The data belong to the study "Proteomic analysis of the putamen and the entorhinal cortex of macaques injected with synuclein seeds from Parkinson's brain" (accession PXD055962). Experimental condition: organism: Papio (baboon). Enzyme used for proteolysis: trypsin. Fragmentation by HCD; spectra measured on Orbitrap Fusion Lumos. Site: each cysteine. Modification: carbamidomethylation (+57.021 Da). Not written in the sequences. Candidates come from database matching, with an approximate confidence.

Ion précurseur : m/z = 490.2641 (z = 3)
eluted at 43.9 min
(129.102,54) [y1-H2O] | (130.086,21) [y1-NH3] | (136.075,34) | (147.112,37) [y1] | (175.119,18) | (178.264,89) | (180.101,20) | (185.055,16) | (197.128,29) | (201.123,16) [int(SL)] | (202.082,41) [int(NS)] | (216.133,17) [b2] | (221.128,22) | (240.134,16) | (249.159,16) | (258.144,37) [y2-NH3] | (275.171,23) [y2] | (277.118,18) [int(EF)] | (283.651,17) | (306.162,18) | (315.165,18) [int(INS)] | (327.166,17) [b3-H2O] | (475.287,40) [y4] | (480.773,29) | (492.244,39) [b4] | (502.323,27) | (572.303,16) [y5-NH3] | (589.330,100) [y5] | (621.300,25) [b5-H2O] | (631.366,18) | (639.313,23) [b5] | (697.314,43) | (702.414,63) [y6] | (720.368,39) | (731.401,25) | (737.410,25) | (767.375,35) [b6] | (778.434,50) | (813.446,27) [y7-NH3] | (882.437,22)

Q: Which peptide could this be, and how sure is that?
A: SKEFFQINSLQK (prob. 99%)